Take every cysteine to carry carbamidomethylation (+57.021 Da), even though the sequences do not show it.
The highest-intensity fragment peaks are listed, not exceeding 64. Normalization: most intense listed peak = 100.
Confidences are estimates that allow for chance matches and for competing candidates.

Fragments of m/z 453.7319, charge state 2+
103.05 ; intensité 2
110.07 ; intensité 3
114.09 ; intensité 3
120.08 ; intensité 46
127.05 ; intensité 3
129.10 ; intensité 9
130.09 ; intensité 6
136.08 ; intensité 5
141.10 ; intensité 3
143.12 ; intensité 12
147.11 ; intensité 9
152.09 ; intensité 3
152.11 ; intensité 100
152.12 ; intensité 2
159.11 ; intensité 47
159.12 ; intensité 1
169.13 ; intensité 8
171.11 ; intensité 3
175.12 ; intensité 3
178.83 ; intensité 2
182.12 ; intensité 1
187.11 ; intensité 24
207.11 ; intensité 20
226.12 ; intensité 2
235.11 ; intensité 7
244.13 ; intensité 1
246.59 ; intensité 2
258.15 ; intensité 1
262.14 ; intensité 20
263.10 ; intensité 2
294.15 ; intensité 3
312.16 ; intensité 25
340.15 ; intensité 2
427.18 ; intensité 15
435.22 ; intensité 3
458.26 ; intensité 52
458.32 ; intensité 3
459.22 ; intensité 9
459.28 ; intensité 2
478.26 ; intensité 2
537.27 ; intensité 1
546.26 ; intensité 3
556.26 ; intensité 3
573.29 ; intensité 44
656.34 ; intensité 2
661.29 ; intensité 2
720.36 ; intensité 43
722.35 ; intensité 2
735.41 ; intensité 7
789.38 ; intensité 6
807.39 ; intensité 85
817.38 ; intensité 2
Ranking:
1) VSFDK[+68.0262]DK - 99%
Mods: crotonylation on K5
Chemical formula: C41H63N9O14
Calculated mass: 905.4494 Da
Mass error: -0.2 ppm
Explained intensity: 72%
Bond coverage: 6 of 6
Taxon: Escherichia coli
Order taken from the database: none
Fragment annotation: {"147.11": "y1", "262.14": "y2", "458.26": "y3", "573.29": "y4", "720.36": "y5", "807.39": "y6", "187.11": "b2", "129.10": "y1-18", "130.09": "y1-17", "244.13": "y2-18", "556.26": "y4-17", "789.38": "y6-18", "159.11": "a2", "207.11": "int. SF-28", "235.11": "int. SF", "263.10": "int. FD", "312.16": "int. DK[+68.0262]", "427.18": "int. DK[+68.0262]D", "459.22": "int. FDK[+68.0262]", "546.26": "int. SFDK[+68.0262]", "120.08": "imm. F"}

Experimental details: Sample organism: Escherichia coli. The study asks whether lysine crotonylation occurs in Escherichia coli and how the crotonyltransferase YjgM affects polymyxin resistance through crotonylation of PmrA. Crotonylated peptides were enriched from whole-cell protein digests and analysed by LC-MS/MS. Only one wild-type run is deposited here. Sample conditions: material: whole-cell protein; genotype: wild type; extract: crotonyl-lysine peptide enrichment. The digest was prepared with trypsin. The instrument in this experiment was Q Exactive; ions were fragmented by HCD.